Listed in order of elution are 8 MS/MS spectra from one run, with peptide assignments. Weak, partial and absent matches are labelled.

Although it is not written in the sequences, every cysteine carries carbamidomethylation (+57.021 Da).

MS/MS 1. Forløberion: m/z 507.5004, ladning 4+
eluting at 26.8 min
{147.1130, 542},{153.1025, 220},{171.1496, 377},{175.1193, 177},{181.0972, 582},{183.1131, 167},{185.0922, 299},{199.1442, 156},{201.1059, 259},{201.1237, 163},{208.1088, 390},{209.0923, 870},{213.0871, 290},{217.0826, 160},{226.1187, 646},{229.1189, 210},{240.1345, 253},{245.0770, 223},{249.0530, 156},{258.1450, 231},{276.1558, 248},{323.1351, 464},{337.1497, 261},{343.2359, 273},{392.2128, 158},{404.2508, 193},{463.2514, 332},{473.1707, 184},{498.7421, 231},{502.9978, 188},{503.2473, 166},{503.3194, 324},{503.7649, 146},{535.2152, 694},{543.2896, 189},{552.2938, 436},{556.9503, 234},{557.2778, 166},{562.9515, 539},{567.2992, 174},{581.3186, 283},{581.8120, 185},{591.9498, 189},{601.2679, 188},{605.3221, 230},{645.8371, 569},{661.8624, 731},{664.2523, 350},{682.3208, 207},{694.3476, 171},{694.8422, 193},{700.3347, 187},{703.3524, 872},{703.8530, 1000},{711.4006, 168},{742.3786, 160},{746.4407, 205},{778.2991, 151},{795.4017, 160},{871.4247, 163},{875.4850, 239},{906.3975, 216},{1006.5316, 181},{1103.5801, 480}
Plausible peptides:
* QPDPDENKPMEDKVKEK, probability 99%
Molecular formula: C85H139N23O32S
Theoretical neutral mass: 2025.9677 Da
Measured neutral mass: 2025.972 Da
Matched peaks:
147.1130 y(1)+
185.0922 internal-PD-CO
208.1088 b(2)-H2O+
209.0923 b(2)-NH3+
213.0871 internal-PD
217.0826 internal-DE-CO
226.1187 b(2)+
245.0770 internal-DE
258.1450 y(2)-H2O+
276.1558 y(2)+
323.1351 b(3)-H2O+
404.2508 y(3)+
473.1707 internal-PMED
502.9978 p-H2O++++
503.2473 p-NH3++++
503.3194 y(4)+
503.7649 y(8)++
535.2152 b(5)-H2O+
543.2896 y(9)-H2O++
552.2938 y(9)++
562.9515 y(14)+++
601.2679 internal-PMEDK
664.2523 b(6)-H2O+
700.3347 internal-PMEDKV
746.4407 y(6)+
778.2991 b(7)-H2O+
795.4017 y(13)++
875.4850 y(7)+
906.3975 b(8)-H2O+
1006.5316 y(8)+
1103.5801 y(9)+

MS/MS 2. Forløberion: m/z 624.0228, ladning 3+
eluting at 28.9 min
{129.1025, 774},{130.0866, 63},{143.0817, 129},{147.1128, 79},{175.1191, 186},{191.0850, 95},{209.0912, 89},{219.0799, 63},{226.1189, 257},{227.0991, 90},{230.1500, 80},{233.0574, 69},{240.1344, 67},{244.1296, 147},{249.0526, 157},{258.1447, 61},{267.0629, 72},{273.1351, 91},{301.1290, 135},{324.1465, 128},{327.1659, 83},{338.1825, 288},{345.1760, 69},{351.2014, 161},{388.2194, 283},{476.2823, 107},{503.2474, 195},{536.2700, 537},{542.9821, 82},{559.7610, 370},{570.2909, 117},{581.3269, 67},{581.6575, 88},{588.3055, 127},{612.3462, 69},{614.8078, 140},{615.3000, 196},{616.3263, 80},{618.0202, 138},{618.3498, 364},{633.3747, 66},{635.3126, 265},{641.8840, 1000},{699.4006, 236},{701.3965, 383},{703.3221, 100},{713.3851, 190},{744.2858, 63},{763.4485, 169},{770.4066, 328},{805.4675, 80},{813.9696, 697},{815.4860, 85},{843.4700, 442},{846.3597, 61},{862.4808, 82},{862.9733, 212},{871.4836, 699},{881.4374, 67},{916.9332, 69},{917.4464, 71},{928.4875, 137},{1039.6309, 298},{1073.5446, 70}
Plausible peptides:
* KDTKDSRPKLPQTLSR, probability 99%
Molecular formula: C79H140N26O26
Theoretical neutral mass: 1869.0432 Da
Measured neutral mass: 1869.047 Da
Matched peaks:
175.1191 y(1)+
226.1189 b(2)-H2O+
230.1500 internal-TK
244.1296 b(2)+
327.1659 b(3)-H2O+
345.1760 b(3)+
351.2014 y(6)++
476.2823 y(4)+
542.9821 y(14)+++
570.2909 b(5)-H2O+
581.3269 y(15)+++
581.6575 y(15)+++ iso1
588.3055 b(5)+
618.0202 p-H2O+++
618.3498 p-NH3+++
633.3747 y(11)-NH3++
641.8840 y(11)++
699.4006 y(12)++
701.3965 y(6)+
763.4485 y(13)++
813.9696 y(14)++
862.4808 y(15)-H2O++
862.9733 y(15)-NH3++
871.4836 y(15)++
928.4875 b(8)+
1039.6309 y(9)+
Another precursor seems to contribute: DGSNKSGAEEQGPIDGPSK (3+), giving y(1)+ 147.1128, y(4)+ 388.2194, y(5)+ 503.2474, y(7)+ 713.3851, y(8)+ 770.4066, b(9)+ 846.3597

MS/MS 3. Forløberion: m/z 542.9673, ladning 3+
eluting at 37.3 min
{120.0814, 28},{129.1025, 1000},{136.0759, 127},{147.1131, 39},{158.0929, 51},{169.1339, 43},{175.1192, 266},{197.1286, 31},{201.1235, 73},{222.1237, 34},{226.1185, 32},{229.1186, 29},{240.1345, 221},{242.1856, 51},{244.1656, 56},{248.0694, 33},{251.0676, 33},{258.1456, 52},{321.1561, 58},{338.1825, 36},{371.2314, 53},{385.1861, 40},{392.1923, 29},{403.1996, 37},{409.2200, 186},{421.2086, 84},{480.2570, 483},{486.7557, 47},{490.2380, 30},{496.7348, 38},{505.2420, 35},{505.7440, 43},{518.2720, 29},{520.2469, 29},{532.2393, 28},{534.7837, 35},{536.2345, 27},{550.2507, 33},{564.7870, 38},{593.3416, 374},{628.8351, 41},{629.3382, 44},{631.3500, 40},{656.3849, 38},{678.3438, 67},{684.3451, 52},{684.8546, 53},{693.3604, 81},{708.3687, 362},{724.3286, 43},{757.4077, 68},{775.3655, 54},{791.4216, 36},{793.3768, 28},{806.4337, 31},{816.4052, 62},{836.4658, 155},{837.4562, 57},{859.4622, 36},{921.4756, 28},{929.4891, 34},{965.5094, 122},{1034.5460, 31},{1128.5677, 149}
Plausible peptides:
* LKEKYEKDIAAYR, probability 99%
Molecular formula: C74H119N19O22
Theoretical neutral mass: 1625.8777 Da
Measured neutral mass: 1625.880 Da
Matched peaks:
136.0759 imm Y
158.0929 y(1)-NH3+
175.1192 y(1)+
201.1235 internal-DI-CO
229.1186 internal-DI
240.1345 internal-KE-H2O
242.1856 b(2)+
258.1456 internal-KE
321.1561 y(2)-NH3+
338.1825 y(2)+
371.2314 b(3)+
392.1923 y(3)-NH3+
403.1996 internal-EKY-H2O
409.2200 y(3)+
421.2086 internal-EKY
480.2570 y(4)+
536.2345 internal-YEKD
550.2507 internal-EKYE
564.7870 y(9)++
593.3416 y(5)+
628.8351 y(10)++
629.3382 y(10)++ iso1
684.3451 y(11)-H2O++
684.8546 y(11)-NH3++
693.3604 y(11)++
708.3687 y(6)+
757.4077 y(12)++
791.4216 b(6)+
836.4658 y(7)+
965.5094 y(8)+
1034.5460 b(8)+
1128.5677 y(9)+

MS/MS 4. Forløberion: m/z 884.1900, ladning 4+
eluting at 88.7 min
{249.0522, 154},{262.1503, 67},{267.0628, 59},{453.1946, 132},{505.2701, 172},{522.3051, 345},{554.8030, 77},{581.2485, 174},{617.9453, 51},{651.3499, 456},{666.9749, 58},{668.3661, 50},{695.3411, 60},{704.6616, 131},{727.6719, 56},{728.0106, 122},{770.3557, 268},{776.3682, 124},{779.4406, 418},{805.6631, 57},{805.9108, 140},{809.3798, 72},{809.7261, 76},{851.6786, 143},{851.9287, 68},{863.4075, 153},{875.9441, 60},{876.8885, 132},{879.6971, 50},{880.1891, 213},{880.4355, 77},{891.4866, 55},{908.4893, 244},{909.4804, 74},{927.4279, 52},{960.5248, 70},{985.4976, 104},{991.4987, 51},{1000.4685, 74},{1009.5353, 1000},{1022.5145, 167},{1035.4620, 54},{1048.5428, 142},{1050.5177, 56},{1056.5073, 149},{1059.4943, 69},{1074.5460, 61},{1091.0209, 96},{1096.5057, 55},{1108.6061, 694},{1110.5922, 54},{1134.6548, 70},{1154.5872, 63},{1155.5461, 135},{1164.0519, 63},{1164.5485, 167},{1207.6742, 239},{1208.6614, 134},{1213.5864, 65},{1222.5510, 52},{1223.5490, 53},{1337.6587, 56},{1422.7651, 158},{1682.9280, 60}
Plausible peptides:
* MPSHQGAEQQQQQHHVFISQVVTEKEFLSR, probability 99%
Molecular formula: C153H237N47O48S
Theoretical neutral mass: 3532.7270 Da
Measured neutral mass: 3532.731 Da
Matched peaks:
262.1503 y(2)+
453.1946 b(4)+
505.2701 y(8)++
522.3051 y(4)+
554.8030 y(9)++
581.2485 b(5)+
617.9453 b(16)+++
651.3499 y(5)+
666.9749 b(17)+++
668.3661 y(11)++
704.6616 b(18)+++
776.3682 b(20)+++
779.4406 y(6)+
809.3798 b(21)+++
876.8885 b(15)++
879.6971 p-H2O++++
891.4866 y(15)++
908.4893 y(7)+
1009.5353 y(8)+
1056.5073 b(18)++
1091.0209 b(19)-H2O++
1108.6061 y(9)+
1155.5461 b(20)-NH3++
1164.0519 b(20)++
1164.5485 b(20)++ iso1
1207.6742 y(10)+
1213.5864 b(21)++
1222.5510 b(11)+
1223.5490 b(11)+ iso1
1422.7651 y(12)+
1682.9280 y(14)+

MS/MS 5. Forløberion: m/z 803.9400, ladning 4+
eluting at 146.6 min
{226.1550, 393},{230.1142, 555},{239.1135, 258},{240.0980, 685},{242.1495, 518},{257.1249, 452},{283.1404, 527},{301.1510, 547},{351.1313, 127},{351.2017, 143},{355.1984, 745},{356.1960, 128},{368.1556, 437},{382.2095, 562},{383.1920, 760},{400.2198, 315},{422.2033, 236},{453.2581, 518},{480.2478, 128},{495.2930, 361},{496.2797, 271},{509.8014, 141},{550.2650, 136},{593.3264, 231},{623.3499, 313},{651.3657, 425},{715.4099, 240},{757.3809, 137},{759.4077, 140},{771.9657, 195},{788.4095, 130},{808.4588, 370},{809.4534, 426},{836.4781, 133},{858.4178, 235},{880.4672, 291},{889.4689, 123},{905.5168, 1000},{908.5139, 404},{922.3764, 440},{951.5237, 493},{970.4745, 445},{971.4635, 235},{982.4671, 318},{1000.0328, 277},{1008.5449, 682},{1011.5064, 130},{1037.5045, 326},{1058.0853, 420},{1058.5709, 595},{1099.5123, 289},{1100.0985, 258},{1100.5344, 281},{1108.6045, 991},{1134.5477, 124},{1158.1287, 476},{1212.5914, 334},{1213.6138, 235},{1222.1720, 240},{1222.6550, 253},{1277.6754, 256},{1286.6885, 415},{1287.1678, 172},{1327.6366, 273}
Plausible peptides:
* QTAVLQQQVTVNTEELKGTEVQLTELRR picked at isotope +1, probability 80%
Measured neutral mass: 3211.731 Da (M+1 peak)
Matched peaks:
230.1142 b(2)+
242.1495 internal-LQ
257.1249 internal-QQ
283.1404 b(3)-H2O+
301.1510 b(3)+
356.1960 internal-QQV
382.2095 b(4)-H2O+
383.1920 b(4)-NH3+
400.2198 b(4)+
495.2930 b(5)-H2O+
496.2797 b(5)-NH3+
623.3499 b(6)-H2O+
651.3657 y(11)++
715.4099 y(12)++
771.9657 y(13)++
836.4781 y(14)++
880.4672 b(8)-NH3+
951.5237 y(16)++
1000.0328 y(17)-NH3++
1008.5449 y(17)++
1058.0853 y(18)++
1100.0985 y(19)-NH3++
1108.6045 y(19)++
1158.1287 y(20)++
1222.1720 y(21)++
1277.6754 y(22)-NH3++

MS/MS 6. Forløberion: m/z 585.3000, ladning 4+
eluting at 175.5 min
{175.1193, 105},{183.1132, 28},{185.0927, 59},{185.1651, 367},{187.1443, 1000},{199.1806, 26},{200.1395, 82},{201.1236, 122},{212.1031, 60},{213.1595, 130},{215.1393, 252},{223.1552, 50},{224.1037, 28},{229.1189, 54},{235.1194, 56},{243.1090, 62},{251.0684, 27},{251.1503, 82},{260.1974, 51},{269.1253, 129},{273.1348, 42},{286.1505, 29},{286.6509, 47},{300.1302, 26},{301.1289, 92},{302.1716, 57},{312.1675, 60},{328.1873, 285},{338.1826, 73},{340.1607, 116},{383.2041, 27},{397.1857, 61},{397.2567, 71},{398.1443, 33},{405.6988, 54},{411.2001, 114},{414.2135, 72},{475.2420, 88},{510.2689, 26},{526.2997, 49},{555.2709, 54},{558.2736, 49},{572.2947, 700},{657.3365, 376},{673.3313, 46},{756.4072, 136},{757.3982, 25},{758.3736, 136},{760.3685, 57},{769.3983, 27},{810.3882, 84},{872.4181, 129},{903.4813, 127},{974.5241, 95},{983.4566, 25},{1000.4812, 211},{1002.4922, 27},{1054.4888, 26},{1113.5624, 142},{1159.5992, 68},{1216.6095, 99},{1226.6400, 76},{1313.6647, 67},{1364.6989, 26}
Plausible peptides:
* TLSPGN[Deamidated]QLYHLIQNWPHYR, probability 60%
* TLSPGNQ[Deamidated]LYHLIQNWPHYR, probability 30%
* TLSPGNQLYHLIQNWPHYR picked at isotope +1, probability 5%
Measured neutral mass: 2337.171 Da
Matched peaks (best match):
175.1193 y(1)+
183.1132 internal-LS-H2O
185.0927 internal-SP
187.1443 a(2)+
201.1236 internal-LS
215.1393 b(2)+
223.1552 internal-HL-CO
235.1194 internal-PH
243.1090 internal-QN
251.1503 internal-HL
273.1348 internal-YH-CO
286.6509 y(4)++
301.1289 internal-YH
302.1716 b(3)+
338.1826 y(2)+
414.2135 internal-LYH
475.2420 y(3)+
555.2709 y(4)-NH3+
572.2947 y(4)+
758.3736 y(5)+
872.4181 y(6)+
983.4566 y(7)-NH3+
1000.4812 y(7)+
1113.5624 y(8)+
1226.6400 y(9)+

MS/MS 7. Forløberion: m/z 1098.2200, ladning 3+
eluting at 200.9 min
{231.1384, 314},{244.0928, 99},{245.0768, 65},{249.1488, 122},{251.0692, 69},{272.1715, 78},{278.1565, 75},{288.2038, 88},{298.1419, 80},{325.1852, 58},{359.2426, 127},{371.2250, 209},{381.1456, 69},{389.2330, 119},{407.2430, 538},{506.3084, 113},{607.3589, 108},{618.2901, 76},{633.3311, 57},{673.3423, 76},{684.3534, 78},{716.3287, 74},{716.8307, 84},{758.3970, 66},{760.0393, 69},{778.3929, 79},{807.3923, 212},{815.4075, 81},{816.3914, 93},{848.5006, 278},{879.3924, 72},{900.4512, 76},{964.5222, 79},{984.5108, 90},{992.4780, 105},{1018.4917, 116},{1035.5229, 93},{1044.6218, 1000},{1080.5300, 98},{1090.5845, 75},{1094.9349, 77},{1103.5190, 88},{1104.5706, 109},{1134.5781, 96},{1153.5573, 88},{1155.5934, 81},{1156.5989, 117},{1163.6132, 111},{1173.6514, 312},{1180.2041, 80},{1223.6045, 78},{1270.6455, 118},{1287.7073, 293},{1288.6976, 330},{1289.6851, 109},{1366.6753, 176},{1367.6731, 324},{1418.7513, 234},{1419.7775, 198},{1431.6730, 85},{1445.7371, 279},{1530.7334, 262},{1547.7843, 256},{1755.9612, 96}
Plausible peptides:
* LSQTSNVDKEEEAVTIEMNEPVQLTFALR picked at isotope +1, probability 90%
Molecular formula: C141H231N37O51S
Theoretical neutral mass: 3290.6340 Da
Measured neutral mass: 3291.638 Da (M+1 peak)
Matched peaks:
288.2038 y(2)+
325.1852 internal-PVQ
359.2426 y(3)+
506.3084 y(4)+
607.3589 y(5)+
716.3287 b(13)++
716.8307 b(13)++ iso1
807.3923 b(15)-H2O++
816.3914 b(15)++
848.5006 y(7)+
1044.6218 y(9)+
1173.6514 y(10)+
1287.7073 y(11)+
1418.7513 y(12)+
1431.6730 b(13)+
1530.7334 b(14)+
1547.7843 y(13)+

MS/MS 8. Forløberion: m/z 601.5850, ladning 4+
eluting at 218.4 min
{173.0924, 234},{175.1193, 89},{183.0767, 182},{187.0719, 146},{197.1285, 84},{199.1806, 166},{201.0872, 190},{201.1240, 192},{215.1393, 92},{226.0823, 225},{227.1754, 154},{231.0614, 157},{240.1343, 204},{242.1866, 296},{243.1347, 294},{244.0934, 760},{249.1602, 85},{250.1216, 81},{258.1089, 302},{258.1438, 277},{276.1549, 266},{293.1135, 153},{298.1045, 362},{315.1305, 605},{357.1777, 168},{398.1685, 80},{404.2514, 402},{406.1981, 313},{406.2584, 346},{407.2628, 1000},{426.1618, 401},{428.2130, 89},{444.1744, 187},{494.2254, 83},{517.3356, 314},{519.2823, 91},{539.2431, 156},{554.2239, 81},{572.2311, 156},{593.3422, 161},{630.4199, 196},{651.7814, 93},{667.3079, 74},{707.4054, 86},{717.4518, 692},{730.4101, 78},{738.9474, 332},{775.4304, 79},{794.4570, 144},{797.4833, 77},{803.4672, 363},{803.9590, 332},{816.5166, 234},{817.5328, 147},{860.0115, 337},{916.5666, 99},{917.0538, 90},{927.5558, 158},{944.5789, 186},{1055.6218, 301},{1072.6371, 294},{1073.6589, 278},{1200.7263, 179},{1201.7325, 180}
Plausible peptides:
* GAEADQIIEYLKQQVSLLKEK, probability 99%
Molecular formula: C107H179N27O35
Theoretical neutral mass: 2402.3057 Da
Measured neutral mass: 2402.311 Da
Matched peaks:
173.0924 internal-AE-CO
183.0767 internal-AE-H2O
187.0719 internal-AD
199.1806 internal-II-CO
201.0872 internal-AE
201.1240 internal-SL
215.1393 internal-IE-CO
227.1754 internal-II
242.1866 internal-LK
243.1347 internal-IE
244.0934 internal-DQ
258.1089 b(3)+
258.1438 y(2)-H2O+
276.1549 y(2)+
293.1135 internal-EY
315.1305 internal-ADQ
357.1777 internal-DQI
404.2514 y(3)+
406.1981 internal-IEY
426.1618 b(5)-H2O+
428.2130 internal-ADQI
444.1744 b(5)+
517.3356 y(4)+
519.2823 internal-IIEY
554.2239 b(6)-H2O+
572.2311 b(6)+
630.4199 y(5)+
667.3079 b(7)-H2O+
717.4518 y(6)+
738.9474 y(12)++
794.4570 y(13)-H2O++
803.4672 y(13)++
816.5166 y(7)+
860.0115 y(14)++
927.5558 y(8)-NH3+
944.5789 y(8)+
1055.6218 y(9)-NH3+
1072.6371 y(9)+
1200.7263 y(10)+
1201.7325 y(10)+ iso1

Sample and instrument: Sample: Homo sapiens. Experimental condition: material: colon mucosa biopsy (sigmoid); clinical group: ulcerative colitis (non-inflamed tissue); method: nanoLC C18, Q Exactive Plus, positive DDA, label-free. Digestion protease: trypsin. Fragmentation was done with HCD.